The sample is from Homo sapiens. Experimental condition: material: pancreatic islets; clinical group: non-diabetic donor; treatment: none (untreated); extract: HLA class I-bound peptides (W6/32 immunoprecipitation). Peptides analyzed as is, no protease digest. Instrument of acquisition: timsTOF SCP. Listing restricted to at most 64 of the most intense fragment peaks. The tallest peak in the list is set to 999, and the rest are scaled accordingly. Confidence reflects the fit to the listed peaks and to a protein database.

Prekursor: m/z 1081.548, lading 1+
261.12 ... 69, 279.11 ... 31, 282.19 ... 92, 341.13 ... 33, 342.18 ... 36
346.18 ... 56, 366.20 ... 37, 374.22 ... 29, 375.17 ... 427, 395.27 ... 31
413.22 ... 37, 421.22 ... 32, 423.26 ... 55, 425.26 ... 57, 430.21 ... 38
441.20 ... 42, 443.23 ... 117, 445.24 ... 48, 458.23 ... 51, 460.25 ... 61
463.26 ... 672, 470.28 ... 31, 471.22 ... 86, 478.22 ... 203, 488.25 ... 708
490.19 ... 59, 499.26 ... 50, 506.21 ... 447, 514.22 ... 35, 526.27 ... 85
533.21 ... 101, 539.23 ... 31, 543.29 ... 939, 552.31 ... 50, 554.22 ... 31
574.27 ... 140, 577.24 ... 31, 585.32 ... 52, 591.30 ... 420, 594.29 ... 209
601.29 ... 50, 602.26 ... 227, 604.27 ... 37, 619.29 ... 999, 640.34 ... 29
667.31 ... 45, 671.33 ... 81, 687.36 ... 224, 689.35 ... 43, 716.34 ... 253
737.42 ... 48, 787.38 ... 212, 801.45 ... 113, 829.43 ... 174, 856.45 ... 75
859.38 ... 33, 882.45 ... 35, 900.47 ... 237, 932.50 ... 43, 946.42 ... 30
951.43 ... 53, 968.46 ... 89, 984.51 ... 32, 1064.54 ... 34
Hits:
1. LPYNMPLAY	firm, 99%
Formula: C52H76N10O13S | Calculated mass: 1080.5314 Da | Bonds covered: 6 of 8 | Taxon: Homo sapiens | Neutral mass: 1080.541 Da | Order not shown by the fragments: P2-N4
Annotation: {"619.29": "b5", "488.25": "b4", "463.26": "y4", "506.21": "int(PYNM)", "375.17": "int(PYN)", "591.30": "a5", "716.34": "b6", "900.47": "b8", "602.26": "b5-NH3", "594.29": "y5", "829.43": "b7", "801.45": "a7", "282.19": "int(PLA)", "968.46": "y8", "471.22": "b4-NH3", "261.12": "int(PY)", "460.25": "a4", "951.43": "y8-NH3", "601.29": "b5-H2O", "445.24": "y4-H2O", "366.20": "y3", "413.22": "int(MPLA)", "342.18": "int(MPL)"}